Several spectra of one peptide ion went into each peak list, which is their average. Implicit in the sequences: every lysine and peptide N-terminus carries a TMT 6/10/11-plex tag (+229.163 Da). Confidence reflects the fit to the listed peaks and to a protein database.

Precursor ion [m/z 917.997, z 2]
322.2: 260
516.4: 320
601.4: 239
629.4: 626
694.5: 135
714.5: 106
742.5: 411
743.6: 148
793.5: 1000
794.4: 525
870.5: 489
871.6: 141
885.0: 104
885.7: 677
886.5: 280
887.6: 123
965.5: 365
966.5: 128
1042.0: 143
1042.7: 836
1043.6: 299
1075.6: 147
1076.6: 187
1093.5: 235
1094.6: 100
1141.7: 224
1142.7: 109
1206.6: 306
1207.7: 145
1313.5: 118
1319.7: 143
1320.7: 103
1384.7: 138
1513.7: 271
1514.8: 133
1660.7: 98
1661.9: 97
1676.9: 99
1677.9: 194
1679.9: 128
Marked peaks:
m/z 793.5: y_7
m/z 1042.7: b_8
m/z 629.4: b_4
m/z 794.4: y_7 13C
m/z 870.5: b_6
m/z 742.5: b_5
m/z 965.5: y_9
m/z 516.4: b_3
m/z 1206.6: y_11
m/z 1043.6: b_8 13C
m/z 1513.7: b_13
m/z 322.2: y_2
m/z 601.4: a_4
m/z 1093.5: y_10
m/z 1141.7: b_9
m/z 1076.6: y_10-NH3
m/z 743.6: b_5 13C
m/z 1075.6: y_10-H2O
m/z 1207.7: y_11 13C
m/z 1319.7: y_12
m/z 871.6: b_6 13C
m/z 1384.7: b_12
m/z 694.5: y_6
m/z 1514.8: b_13 13C
m/z 966.5: y_9 13C
m/z 1142.7: b_9 13C
m/z 714.5: a_5
m/z 1320.7: y_12 13C
m/z 1094.6: y_10 13C
Sequence: GTQLLQGDVTAAEFR
Probability: 0.99
Modifications: only the fixed ones; Molecular formula: C77[13C]4H132N21[15N]O26; Theoretical neutral mass: 1833.9788 Da; Intensity explained: 80%; Backbone bonds with an ion: 8 of 14; Order not shown by the fragments: G1-Q3, G7-D8, T10-A12, F14-R15

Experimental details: Species of origin: Zea mays. MS/MS fragmentation: CID. Low-resolution MS/MS; allow 0.5 m/z on fragment masses.